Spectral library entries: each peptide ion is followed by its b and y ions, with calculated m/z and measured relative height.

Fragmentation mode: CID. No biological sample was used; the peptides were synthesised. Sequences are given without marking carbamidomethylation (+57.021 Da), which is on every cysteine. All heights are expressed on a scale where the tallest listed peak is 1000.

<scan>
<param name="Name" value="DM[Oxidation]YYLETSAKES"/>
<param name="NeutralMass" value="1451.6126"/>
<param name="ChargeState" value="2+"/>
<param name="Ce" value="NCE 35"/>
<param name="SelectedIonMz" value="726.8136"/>
<mz>235.0925 263.0696 363.1874 376.1771 426.1329 432.7191 434.2245 514.2507 521.2566 589.1963 595.7824 609.7710 622.3043 669.3001 674.2923 702.2803 751.3469 831.3229 864.4309 932.3706 1019.4026 1027.4943 1090.4397 1190.5576 1218.5347 1347.5773</mz>
<rel>40 113 130 4 181 1 83 6 168 179 28 116 347 143 1000 234 269 250 311 142 67 223 205 242 198 21</rel>
<assignment>"y2" "b2" "y3" "y7^2+" "b3" "y8^2+" "y4" "y9^2+" "y5" "b4" "y10^2+" "b10^2+" "y6" "y11^2+" "b11^2+" "b5" "y7" "b6" "y8" "b7" "b8" "y9" "b9" "y10" "b10" "b11"</assignment>
</scan>

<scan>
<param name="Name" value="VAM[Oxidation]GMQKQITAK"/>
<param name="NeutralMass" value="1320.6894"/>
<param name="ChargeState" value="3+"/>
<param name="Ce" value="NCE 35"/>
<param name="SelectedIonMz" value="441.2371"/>
<mz>147.1128 171.1128 218.1499 280.6738 318.1482 319.1976 344.7213 381.6855 408.7505 432.2816 445.7148 474.2708 502.2568 502.7815 506.2101 552.7806 560.3402 576.2992 588.2992 611.8177 634.2687 688.4352 762.3637 816.4938 890.4222 1003.5063 1004.5557</mz>
<rel>10 120 5 2 21 34 14 6 33 44 2 14 7 125 10 3 34 976 5 1000 16 5 5 3 3 1 1</rel>
<assignment>"y1" "b2" "y2" "y5^2+" "b3" "y3" "y6^2+" "b7^2+" "y7^2+" "y4" "b8^2+" "y8^2+" "b9^2+" "y9^2+" "b5" "b10^2+" "y5" "y10^2+" "b11^2+" "y11^2+" "b6" "y6" "b7" "y7" "b8" "b9" "y9"</assignment>
</scan>

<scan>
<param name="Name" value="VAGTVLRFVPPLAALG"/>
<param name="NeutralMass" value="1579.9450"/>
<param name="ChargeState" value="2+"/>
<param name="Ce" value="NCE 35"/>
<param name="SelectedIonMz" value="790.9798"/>
<mz>260.1605 329.1819 331.1976 428.2504 444.2816 472.2898 541.3344 569.3426 577.3582 625.8846 626.8925 638.3872 661.4032 677.4163 696.9218 697.4355 737.4556 741.4456 753.4637 844.5040 884.5240 943.5724 1040.6251 1153.7092 1250.7620 1252.7776 1321.7991 1392.8362 1481.8839</mz>
<rel>2 1 7 1 1 1 23 2 3 20 5 887 161 4 785 785 18 3 747 20 9 1000 36 8 30 4 18 8 1</rel>
<assignment>"y3" "b4" "y4" "b5" "y5" "b9^2+" "y6" "b11^2+" "y11^2+" "b12^2+" "y12^2+" "y7" "b13^2+" "y13^2+" "b14^2+" "b7" "y8" "y15^2+" "b15^2+" "b8" "y9" "b9" "y10" "y11" "b12" "y12" "b13" "b14" "y15"</assignment>
</scan>

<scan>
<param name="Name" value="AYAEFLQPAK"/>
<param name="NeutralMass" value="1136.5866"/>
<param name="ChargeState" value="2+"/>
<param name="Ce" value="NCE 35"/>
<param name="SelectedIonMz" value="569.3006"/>
<mz>218.1499 235.1077 278.6763 306.1448 315.2027 352.2105 435.1874 443.2613 452.2504 533.7820 556.3453 582.2559 695.3399 703.4138 823.3985 832.4564 903.4935 920.4512 991.4883 1066.5568</mz>
<rel>22 298 1 172 1000 2 212 636 111 71 338 118 681 503 892 390 916 15 155 3</rel>
<assignment>"y2" "b2" "y5^2+" "b3" "y3" "y6^2+" "b4" "y4" "y8^2+" "y9^2+" "y5" "b5" "b6" "y6" "b7" "y7" "y8" "b8" "b9" "y9"</assignment>
</scan>

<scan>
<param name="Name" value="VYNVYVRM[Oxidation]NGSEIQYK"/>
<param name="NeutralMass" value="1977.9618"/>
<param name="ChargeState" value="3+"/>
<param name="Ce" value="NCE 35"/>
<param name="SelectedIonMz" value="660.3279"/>
<mz>263.1390 276.1630 310.1761 377.1819 384.2003 438.2347 447.7452 476.2504 521.2629 543.2502 551.3188 578.2844 621.3008 639.3137 670.8350 680.3614 714.8325 738.3821 752.3666 767.3934 771.3745 801.9009 824.4149 835.4037 858.9223 894.4832 916.9354 938.4578 940.4540 1041.5186 1085.4932 1155.5615 1212.5830 1428.6576</mz>
<rel>76 6 12 77 6 13 8 88 17 27 39 34 124 81 145 22 87 34 621 34 6 219 35 18 1000 11 10 15 111 11 9 21 1 1</rel>
<assignment>"b2" "y4^2+" "y2" "b3" "y6^2+" "y3" "b7^2+" "b4" "b8^2+" "y9^2+" "y4" "b9^2+" "y10^2+" "b5" "y11^2+" "y5" "b12^2+" "b6" "y12^2+" "y6" "b13^2+" "y13^2+" "y7" "b14^2+" "y14^2+" "b7" "b15^2+" "y8" "y15^2+" "b8" "y9" "b9" "b10" "b12"</assignment>
</scan>

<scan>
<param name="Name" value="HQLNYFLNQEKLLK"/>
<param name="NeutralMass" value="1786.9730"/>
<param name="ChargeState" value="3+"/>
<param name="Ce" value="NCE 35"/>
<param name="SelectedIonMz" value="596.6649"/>
<mz>190.1080 247.1295 251.1916 260.1969 266.1248 315.7129 328.6612 373.2809 379.2088 379.7422 402.1954 436.7636 458.7374 493.2518 493.3057 501.3759 515.7589 566.8398 630.4185 644.3094 648.3715 656.3151 705.3930 708.3569 758.4771 761.9351 764.8990 803.3835 825.9643 872.5200 916.4676 985.6041 1030.5105 1132.6725 1158.5691 1287.6117 1295.7358 1409.7787 1415.7067</mz>
<rel>1 1 7 81 167 4 42 140 73 73 72 168 51 396 396 203 17 108 214 57 66 780 144 39 210 1000 482 666 911 610 296 220 75 34 31 71 3 2 3</rel>
<assignment>"b3^2+" "b4^2+" "y4^2+" "y2" "b2" "y5^2+" "b5^2+" "y3" "b3" "y6^2+" "b6^2+" "y7^2+" "b7^2+" "b4" "y8^2+" "y4" "b8^2+" "y9^2+" "y5" "b10^2+" "y10^2+" "b5" "y11^2+" "b11^2+" "y6" "y12^2+" "b12^2+" "b6" "y13^2+" "y7" "b7" "y8" "b8" "y9" "b9" "b10" "y10" "y11" "b11"</assignment>
</scan>

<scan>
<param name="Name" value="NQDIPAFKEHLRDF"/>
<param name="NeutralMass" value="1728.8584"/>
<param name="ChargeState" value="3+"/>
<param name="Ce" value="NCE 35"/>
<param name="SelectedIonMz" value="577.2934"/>
<mz>166.0863 219.1108 243.1088 281.1132 344.1823 358.1357 437.2143 457.7402 471.2198 522.2615 546.2853 550.2984 568.2725 590.7909 630.3302 639.3097 647.3329 686.8723 687.3573 725.3835 744.3857 782.8970 786.3781 808.4150 816.3999 914.4730 944.4948 1043.5156 1091.5632 1162.6003 1259.6531</mz>
<rel>7 1 68 19 13 69 22 7 42 78 49 49 170 3 357 10 6 248 248 9 1000 29 5 14 20 3 3 1 2 1 1</rel>
<assignment>"y1" "y3^2+" "b2" "y2" "y5^2+" "b3" "y3" "b8^2+" "b4" "b9^2+" "y8^2+" "y4" "b5" "b10^2+" "y10^2+" "b6" "b11^2+" "y11^2+" "y5" "b12^2+" "y12^2+" "b13^2+" "b7" "y13^2+" "y6" "b8" "y7" "b9" "y8" "y9" "y10"</assignment>
</scan>

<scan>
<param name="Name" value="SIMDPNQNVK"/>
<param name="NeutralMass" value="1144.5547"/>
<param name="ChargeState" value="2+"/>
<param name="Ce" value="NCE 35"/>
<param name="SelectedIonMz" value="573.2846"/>
<mz>201.1234 246.1812 332.1638 350.1928 360.2242 407.7063 447.1908 473.2266 488.2827 529.7686 544.2435 602.3256 658.2865 699.3784 786.3451 814.4053 900.3880 945.4459 999.4564</mz>
<rel>187 39 88 153 48 73 230 1000 46 53 22 23 13 604 39 521 30 536 125</rel>
<assignment>"b2" "y2" "b3" "y6^2+" "y3" "y7^2+" "b4" "y8^2+" "y4" "y9^2+" "b5" "y5" "b6" "y6" "b7" "y7" "b8" "y8" "b9"</assignment>
</scan>

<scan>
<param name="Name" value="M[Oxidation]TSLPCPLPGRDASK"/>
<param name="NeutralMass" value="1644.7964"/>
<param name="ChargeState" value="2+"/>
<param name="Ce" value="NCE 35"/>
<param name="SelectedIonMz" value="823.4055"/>
<mz>234.1448 249.0903 305.1819 336.1224 365.6957 420.2089 422.2378 449.2065 470.7642 546.2592 576.3100 599.3058 613.8046 633.3315 655.8479 671.3181 699.3639 706.2899 706.8367 730.3842 749.8878 750.3527 803.3427 843.4683 916.4267 940.5211 1013.4794 1070.5009 1100.5518 1197.6045 1226.6021 1310.6885 1341.6290 1397.7206 1412.6661 1498.7682 1499.6981</mz>
<rel>5 65 74 31 13 34 18 28 23 13 15 294 30 107 130 13 106 50 77 636 86 78 58 33 72 408 32 40 61 1000 37 31 92 30 53 39 42</rel>
<assignment>"y2" "b2" "y3" "b3" "y7^2+" "y4" "y8^2+" "b4" "y9^2+" "b5" "y5" "y11^2+" "b11^2+" "y6" "y12^2+" "b12^2+" "y13^2+" "b6" "b13^2+" "y7" "y14^2+" "b14^2+" "b7" "y8" "b8" "y9" "b9" "b10" "y10" "y11" "b11" "y12" "b12" "y13" "b13" "y14" "b14"</assignment>
</scan>

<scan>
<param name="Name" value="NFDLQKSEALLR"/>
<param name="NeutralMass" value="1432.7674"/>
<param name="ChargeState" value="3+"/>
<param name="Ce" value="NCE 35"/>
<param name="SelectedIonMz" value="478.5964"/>
<mz>175.1190 201.1472 236.6657 262.1186 288.2030 301.1870 344.7030 373.6952 377.1456 401.2871 408.7505 417.2112 472.3242 490.2296 517.2511 529.3218 573.7931 586.8353 601.3668 618.2882 630.3351 660.3695 688.3988 746.3832 816.4938 833.4152 962.4578 1033.4949 1146.5790</mz>
<rel>24 4 11 160 59 3 33 20 42 77 83 21 272 16 43 219 14 1000 52 30 6 124 41 20 6 8 4 4 1</rel>
<assignment>"y1" "y3^2+" "y4^2+" "b2" "y2" "y5^2+" "y6^2+" "b6^2+" "b3" "y3" "y7^2+" "b7^2+" "y4" "b4" "b9^2+" "y9^2+" "b10^2+" "y10^2+" "y5" "b5" "b11^2+" "y11^2+" "y6" "b6" "y7" "b7" "b8" "b9" "b10"</assignment>
</scan>

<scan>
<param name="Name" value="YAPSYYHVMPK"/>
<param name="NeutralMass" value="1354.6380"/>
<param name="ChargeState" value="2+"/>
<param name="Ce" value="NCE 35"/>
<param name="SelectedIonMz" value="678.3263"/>
<mz>235.1077 244.1656 306.1703 332.1605 375.2061 419.1925 469.2336 474.2745 491.2269 512.7497 556.7471 561.2761 582.2559 596.7946 605.2735 611.3334 745.3192 774.3967 882.3781 937.4600 981.4465 1024.4921 1112.4869 1121.5448 1192.5819 1209.5398</mz>
<rel>11 22 1 1 21 3 4 9 1 5 1 1000 8 35 2 20 6 34 7 23 23 19 39 79 2 3</rel>
<assignment>"b2" "y2" "y5^2+" "b3" "y3" "b4" "y7^2+" "y4" "b8^2+" "y8^2+" "b9^2+" "y9^2+" "b5" "y10^2+" "b10^2+" "y5" "b6" "y6" "b7" "y7" "b8" "y8" "b9" "y9" "y10" "b10"</assignment>
</scan>

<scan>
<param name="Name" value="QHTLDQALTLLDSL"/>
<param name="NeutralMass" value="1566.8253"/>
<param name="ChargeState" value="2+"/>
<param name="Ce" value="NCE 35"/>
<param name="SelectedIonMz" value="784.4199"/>
<mz>219.1339 266.1248 334.1609 367.1725 397.6932 447.2449 454.2352 480.2565 504.7591 560.3290 561.3011 595.2834 617.8431 661.3767 675.3566 718.8726 720.3907 723.3420 774.4608 794.3792 845.4979 907.4632 973.5565 1008.5109 1088.5834 1121.5950 1201.6675 1234.6790 1302.7151 1349.7059 1436.7380 1439.7740</mz>
<rel>4 7 93 14 33 250 56 31 150 340 466 123 341 633 993 1000 119 170 208 100 105 926 239 640 48 629 17 415 12 80 16 5</rel>
<assignment>"y2" "b2" "y3" "b3" "b7^2+" "y4" "b8^2+" "b4" "b9^2+" "y5" "b10^2+" "b5" "b11^2+" "y6" "b12^2+" "b13^2+" "y13^2+" "b6" "y7" "b7" "y8" "b8" "y9" "b9" "y10" "b10" "y11" "b11" "y12" "b12" "b13" "y13"</assignment>
</scan>

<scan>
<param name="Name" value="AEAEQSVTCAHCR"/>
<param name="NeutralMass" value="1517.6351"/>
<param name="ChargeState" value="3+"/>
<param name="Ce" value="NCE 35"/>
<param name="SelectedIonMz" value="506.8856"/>
<mz>175.1190 201.0870 272.1241 272.1265 335.1496 352.1418 401.1667 402.6656 452.1998 472.2085 495.7159 529.2253 543.2456 559.7451 592.7537 616.2573 624.2664 659.7850 672.7690 703.2762 715.3257 724.3063 804.3240 816.3734 903.3924 976.4041 990.4244 1118.4830</mz>
<rel>1 111 21 21 4 7 18 27 22 6 67 10 4 98 1 4 127 1000 1 2 13 31 7 1 1 1 1 1</rel>
<assignment>"y1" "b2" "b3" "y4^2+" "y2" "y5^2+" "b4" "y6^2+" "y7^2+" "y3" "y8^2+" "b5" "y4" "y9^2+" "b11^2+" "b6" "y10^2+" "y11^2+" "b12^2+" "y5" "b7" "y12^2+" "y6" "b8" "y7" "b9" "y8" "y9"</assignment>
</scan>

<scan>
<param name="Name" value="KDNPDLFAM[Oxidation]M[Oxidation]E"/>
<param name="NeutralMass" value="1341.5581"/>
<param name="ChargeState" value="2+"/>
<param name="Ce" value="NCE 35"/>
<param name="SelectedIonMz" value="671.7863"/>
<mz>244.1292 295.0958 342.1716 358.1721 442.1312 451.2243 455.2249 513.1683 524.7421 570.2518 598.2598 660.2368 683.3359 773.3208 830.4043 888.3478 901.4414 985.4005 1048.4768 1099.4435 1195.5122 1214.4705</mz>
<rel>9 209 6 76 230 1 9 751 34 157 363 553 490 139 1000 17 281 195 202 33 17 4</rel>
<assignment>"b2" "y2" "b6^2+" "b3" "y3" "b8^2+" "b4" "y4" "b9^2+" "b5" "b10^2+" "y5" "b6" "y6" "b7" "y7" "b8" "y8" "b9" "y9" "b10" "y10"</assignment>
</scan>